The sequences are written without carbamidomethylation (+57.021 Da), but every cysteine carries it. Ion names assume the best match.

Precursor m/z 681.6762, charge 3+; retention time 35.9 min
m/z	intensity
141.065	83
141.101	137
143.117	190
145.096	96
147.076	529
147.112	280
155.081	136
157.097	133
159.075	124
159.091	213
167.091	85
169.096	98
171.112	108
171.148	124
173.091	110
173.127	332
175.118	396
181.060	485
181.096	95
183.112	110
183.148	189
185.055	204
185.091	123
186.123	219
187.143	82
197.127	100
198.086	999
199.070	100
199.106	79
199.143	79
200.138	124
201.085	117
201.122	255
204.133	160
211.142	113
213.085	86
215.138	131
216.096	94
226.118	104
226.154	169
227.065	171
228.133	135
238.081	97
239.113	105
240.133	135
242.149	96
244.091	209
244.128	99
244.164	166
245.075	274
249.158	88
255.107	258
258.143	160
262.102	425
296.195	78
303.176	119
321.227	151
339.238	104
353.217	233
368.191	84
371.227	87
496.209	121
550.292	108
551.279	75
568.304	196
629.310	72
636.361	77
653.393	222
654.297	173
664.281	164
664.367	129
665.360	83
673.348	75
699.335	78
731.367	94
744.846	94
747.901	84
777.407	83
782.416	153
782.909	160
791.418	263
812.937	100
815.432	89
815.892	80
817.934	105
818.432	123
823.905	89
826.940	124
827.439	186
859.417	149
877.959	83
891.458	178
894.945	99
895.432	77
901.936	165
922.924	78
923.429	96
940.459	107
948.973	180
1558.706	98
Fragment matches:
y1 147.08
y2 262.10
b2 226.15
b3 339.24
b13^2+ 747.90
b14^2+ 791.42
b15^2+ 826.94
b16^2+ 891.46
b17^2+ 948.97
y2-H2O 244.09
y2-NH3 245.08
b3-H2O 321.23
b14-H2O^2+ 782.42
b14-NH3^2+ 782.91
b15-H2O^2+ 817.93
b17-NH3^2+ 940.46
int GSA-H2O 198.09
int GSA 216.10
int ISG-H2O 240.13
int ISG 258.14
imm W 159.09
b15-H2O^2+ M+1 818.43
b15^2+ M+1 827.44
Top candidate: KPLWQTERPTISGSAEDQ
Estimated confidence: probable
Other possibilities: none found
Modified residues: none | Chemical formula: C88H139N25O31 | Mass error: -0.1 ppm | Share of listed intensity explained: 33% | From protein: Uncharacterized protein (PTTT1_LOCUS37018, A0A8J9TSZ6) | Position in protein: 403-420 | Protein's organism: Phaeodactylum tricornutum | Neutral mass: 2042.007 Da | Order not shown by the fragments: K1-P2, W4-G13

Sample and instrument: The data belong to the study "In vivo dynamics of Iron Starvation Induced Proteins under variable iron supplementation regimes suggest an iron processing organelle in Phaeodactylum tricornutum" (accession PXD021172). The sample was obtained from Phaeodactylum tricornutum. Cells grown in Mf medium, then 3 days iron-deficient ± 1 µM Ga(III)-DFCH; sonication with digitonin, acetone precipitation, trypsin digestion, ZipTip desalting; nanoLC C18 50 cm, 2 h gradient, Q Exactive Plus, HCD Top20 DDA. Recorded for this sample: material: cells. Digested with trypsin. The instrument was Q Exactive Plus.